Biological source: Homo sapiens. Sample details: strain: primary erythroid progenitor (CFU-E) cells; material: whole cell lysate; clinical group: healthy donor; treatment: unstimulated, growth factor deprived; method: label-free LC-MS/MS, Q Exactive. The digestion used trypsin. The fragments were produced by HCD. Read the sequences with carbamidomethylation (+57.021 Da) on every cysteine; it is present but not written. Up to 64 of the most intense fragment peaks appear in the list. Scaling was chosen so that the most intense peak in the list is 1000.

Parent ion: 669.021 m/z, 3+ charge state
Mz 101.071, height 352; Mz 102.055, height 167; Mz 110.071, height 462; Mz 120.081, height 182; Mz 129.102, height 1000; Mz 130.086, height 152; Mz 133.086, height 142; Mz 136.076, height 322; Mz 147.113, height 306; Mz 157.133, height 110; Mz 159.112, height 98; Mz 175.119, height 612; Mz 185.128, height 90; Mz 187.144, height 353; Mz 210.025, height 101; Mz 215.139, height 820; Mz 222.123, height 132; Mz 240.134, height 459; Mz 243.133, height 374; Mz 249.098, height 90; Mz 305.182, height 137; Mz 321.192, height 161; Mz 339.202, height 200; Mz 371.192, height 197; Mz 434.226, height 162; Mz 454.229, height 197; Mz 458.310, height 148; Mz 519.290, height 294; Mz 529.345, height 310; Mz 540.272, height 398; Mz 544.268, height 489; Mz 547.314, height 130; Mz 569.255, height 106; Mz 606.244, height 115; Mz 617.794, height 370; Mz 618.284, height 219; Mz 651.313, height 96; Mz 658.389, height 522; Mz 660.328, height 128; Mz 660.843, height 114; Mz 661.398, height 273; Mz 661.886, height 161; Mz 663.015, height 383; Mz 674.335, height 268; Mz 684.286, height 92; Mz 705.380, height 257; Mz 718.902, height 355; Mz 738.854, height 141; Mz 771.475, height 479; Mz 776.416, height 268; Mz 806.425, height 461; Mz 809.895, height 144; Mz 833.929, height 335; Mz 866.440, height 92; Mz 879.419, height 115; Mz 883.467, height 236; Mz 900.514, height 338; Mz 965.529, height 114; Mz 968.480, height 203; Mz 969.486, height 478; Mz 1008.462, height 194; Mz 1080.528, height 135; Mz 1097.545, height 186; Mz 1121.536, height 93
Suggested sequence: (-17.03)-QKVDDDRKHEIEAAIVR [near certain]
Theoretical neutral mass: 2004.0389 Da; Share of listed intensity explained: 58%; Bonds covered: 14 of 16; Protein: Cullin-3 (CUL3, Q13618); Location: 693-709; Precursor neutral mass: 2004.041 Da; Residues whose order the peaks leave open: Q1-K2, R7-K8
Peak labels:
immonium Q: 101.071
immonium E: 102.055
immonium H: 110.071
internal-AI-CO: 157.133
y1: 175.119
internal-AI: 185.128
internal-EI-CO: 215.139
b2-H2O: 222.123
b2: 240.134
internal-EI: 243.133
b3-H2O: 321.192
b3: 339.202
b4: 454.229
y4: 458.310
y9²⁺: 519.290
y5: 529.345
b9-H2O²⁺: 544.268
b5: 569.255
b10²⁺: 617.794
y6: 658.389
prec-H2O³⁺: 663.015
b11²⁺: 674.335
b6: 684.286
y12²⁺: 718.902
b12²⁺: 738.854
y7: 771.475
y13²⁺: 776.416
b14²⁺: 809.895
y14²⁺: 833.929
b15²⁺: 866.440
y15²⁺: 883.467
y8: 900.514
b8: 968.480